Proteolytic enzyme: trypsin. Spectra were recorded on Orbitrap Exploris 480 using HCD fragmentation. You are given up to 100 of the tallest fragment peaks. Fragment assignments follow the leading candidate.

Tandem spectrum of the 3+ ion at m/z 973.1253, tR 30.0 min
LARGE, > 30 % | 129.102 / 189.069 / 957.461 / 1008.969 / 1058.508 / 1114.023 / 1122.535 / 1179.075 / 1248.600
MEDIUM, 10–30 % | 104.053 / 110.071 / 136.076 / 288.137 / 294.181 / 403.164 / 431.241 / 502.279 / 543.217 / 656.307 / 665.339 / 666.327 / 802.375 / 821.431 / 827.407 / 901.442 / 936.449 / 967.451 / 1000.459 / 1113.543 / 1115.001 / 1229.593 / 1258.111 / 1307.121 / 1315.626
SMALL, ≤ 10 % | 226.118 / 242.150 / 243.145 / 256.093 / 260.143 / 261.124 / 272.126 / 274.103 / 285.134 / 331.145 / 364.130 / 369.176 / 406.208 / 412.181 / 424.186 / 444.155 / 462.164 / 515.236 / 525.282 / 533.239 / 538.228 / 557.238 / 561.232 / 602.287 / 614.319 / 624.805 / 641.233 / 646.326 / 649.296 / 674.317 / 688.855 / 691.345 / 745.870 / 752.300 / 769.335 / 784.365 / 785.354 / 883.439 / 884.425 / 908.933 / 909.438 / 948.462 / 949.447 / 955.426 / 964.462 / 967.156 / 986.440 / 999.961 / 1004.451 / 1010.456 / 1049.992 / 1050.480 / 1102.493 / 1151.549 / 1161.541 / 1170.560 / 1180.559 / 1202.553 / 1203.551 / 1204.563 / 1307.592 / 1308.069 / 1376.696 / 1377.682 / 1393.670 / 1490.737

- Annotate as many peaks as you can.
  immonium M: 104.053
immonium H: 110.071
y1-H2O: 129.102
immonium Y: 136.076
b2: 189.069
internal-LQ: 242.150
internal-NK: 243.145
internal-DGT-H2O: 256.093
a3: 260.143
internal-PY: 261.124
internal-GVD: 272.126
internal-DGT: 274.103
internal-HF: 285.134
b3: 288.137
y2: 294.181
internal-QVC: 331.145
internal-CPY: 364.130
b4: 403.164
internal-YNK: 406.208
internal-PYY: 424.186
y3: 431.241
y4: 502.279
a6: 533.239
internal-PYYN: 538.228
b6-H2O: 543.217
b6: 561.232
y11²⁺: 624.805
a7: 646.326
b7-H2O: 656.307
y5: 665.339
internal-PYYNK: 666.327
b7: 674.317
y12²⁺: 688.855
y13²⁺: 745.870
b8-H2O: 784.365
b8-NH3: 785.354
b8: 802.375
y7: 821.431
y14²⁺: 827.407
b9-H2O: 883.439
b9-NH3: 884.425
b9: 901.442
y15²⁺: 908.933
y15²⁺+i: 909.438
y8: 936.449
y16-H2O²⁺: 948.462
y16²⁺: 957.461
parent-NH3³⁺: 967.451
b10-H2O: 986.440
y17-H2O²⁺: 999.961
y17-NH3²⁺: 1000.459
b10: 1004.451
y17²⁺: 1008.969
y18-NH3²⁺: 1049.992
y18²⁺: 1058.508
y19-H2O²⁺: 1113.543
y19-NH3²⁺: 1114.023
y19²⁺: 1122.535
y10: 1151.549
y20-NH3²⁺: 1170.560
y20²⁺: 1179.075
y21²⁺: 1229.593
y11: 1248.600
y22²⁺: 1258.111
y23-NH3²⁺: 1307.121
y23²⁺: 1315.626
y12: 1376.696
y25²⁺: 1393.670
y13: 1490.737

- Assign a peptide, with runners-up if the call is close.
    MGVDGTLQVCPYYNKPSQDGVYAHFK (secure)

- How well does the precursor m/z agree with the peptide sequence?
  Calc. m/z 973.1264, error -1.2 ppm.

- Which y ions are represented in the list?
  y2, y3, y4, y5, y7, y8, y10, y11, y12, y13, y14, y15, y16, y17, y18, y19, y20, y21, y22, y23 and y25.

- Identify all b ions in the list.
  b2, b3, b4, b6, b7, b8, b9 and b10.